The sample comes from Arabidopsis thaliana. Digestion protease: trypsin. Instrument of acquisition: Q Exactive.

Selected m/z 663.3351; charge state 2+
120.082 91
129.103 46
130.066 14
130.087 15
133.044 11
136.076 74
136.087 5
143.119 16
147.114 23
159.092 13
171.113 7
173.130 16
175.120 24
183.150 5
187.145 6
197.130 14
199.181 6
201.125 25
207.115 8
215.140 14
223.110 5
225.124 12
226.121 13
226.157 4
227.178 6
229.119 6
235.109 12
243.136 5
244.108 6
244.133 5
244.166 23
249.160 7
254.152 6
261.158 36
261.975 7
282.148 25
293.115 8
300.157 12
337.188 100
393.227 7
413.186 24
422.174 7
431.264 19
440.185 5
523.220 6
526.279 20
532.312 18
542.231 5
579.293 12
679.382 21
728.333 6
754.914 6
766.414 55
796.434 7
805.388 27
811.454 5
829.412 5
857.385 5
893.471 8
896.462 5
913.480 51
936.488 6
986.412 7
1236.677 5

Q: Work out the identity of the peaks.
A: 147.11 is y1 | 261.16 is y2 | 431.26 is y4 | 532.31 is y5 | 679.38 is y6 | 766.41 is y7 | 913.48 is y8 | 225.12 is b2 | 282.15 is b3 | 413.19 is b4 | 129.10 is y1-H2O | 130.09 is y1-NH3 | 244.13 is y2-NH3 | 896.46 is y8-NH3 | 207.12 is b2-H2O | 197.13 is a2 | 254.15 is a3 | 120.08 is Imm-F

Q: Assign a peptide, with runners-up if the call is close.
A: (pyro)-QIGMFSFTGLNK - very high

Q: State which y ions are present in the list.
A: y1, y2, y4, y5, y6, y7 and y8.

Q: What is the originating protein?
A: Aspartate aminotransferase, chloroplastic (ASP5, P46248), residues 397 to 408 (other genes whose proteins hold it: 3).

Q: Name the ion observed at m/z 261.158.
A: You are looking at y2 at m/z 261.158, which corresponds to the last 2 residues (NK), charge 1+.